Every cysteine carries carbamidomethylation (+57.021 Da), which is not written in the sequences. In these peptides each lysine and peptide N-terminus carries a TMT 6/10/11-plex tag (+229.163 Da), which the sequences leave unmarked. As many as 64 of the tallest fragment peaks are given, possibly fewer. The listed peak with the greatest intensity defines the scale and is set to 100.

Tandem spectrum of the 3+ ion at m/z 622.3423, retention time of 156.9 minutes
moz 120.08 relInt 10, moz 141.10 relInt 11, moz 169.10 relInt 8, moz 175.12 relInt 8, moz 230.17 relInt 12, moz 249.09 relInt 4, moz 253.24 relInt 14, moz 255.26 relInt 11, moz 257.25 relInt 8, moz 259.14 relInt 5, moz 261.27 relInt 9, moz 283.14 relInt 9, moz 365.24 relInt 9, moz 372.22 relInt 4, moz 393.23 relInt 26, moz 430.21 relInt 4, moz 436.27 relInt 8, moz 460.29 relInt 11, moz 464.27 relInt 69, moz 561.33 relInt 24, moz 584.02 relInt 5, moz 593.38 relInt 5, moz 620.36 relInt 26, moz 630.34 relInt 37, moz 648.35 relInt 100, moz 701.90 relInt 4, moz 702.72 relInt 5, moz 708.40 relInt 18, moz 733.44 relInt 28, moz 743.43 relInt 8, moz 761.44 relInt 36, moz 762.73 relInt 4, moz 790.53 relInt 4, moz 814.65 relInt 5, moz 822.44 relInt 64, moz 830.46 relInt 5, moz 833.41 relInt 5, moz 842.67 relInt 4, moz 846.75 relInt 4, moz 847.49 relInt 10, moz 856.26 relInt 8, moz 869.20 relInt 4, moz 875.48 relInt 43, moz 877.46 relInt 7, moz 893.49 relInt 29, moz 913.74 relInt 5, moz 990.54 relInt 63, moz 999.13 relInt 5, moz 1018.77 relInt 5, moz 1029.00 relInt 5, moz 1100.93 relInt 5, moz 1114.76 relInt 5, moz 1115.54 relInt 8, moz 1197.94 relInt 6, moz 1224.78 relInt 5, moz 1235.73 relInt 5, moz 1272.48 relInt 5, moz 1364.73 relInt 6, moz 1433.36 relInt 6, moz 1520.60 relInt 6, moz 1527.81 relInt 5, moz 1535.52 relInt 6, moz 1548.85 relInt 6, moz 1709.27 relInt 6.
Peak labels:
175.12  y1+ +R
460.29  y4+ +ALT
708.40  y6+ +FT
822.44  y7+ +N
893.49  y8+ +A
990.54  y9+ +P
393.23  b1+ +Y
464.27  b2+ +A
648.35  b4+ +PS
761.44  b5+ +I
875.48  b6+ +N
259.14  y2-NH3+
372.22  y3-NH3+
630.34  b4-H2O+
743.43  b5-H2O+
365.24  a1+
436.27  a2+
620.36  a4+
733.44  a5+
847.49  a6+
141.10  int. AP-CO
169.10  int. AP
283.14  int. NPA
430.21  int. PANF
120.08  immonium F
230.17  tag ion
Suggested sequence: YAPSINPANFTALTR - confident
Elemental formula: C82[13C]4H134N21[15N]O24 | Monoisotopic mass: 1864.0046 Da | Mass error: +0.3 ppm | Intensity explained: 73% | Cleavages seen: 10 of 14 | Protein's organism: Mytilus galloprovincialis | Observed mass: 1864.005 Da

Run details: The biological source of the sample is Mytilus galloprovincialis. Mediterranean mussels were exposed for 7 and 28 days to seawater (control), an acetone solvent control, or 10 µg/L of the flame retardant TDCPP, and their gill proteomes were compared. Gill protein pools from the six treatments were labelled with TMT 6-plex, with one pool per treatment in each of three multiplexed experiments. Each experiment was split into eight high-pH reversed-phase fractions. Sample conditions: run type: fraction series; material: gills; mixed conditions: control, solvent control (acetone) and TDCPP 10 µg/L at 7 and 28 days; extract: high pH reversed-phase peptide fraction; fraction: fraction 7. Digest: trypsin. What were the spectra measured on? LTQ Orbitrap Elite.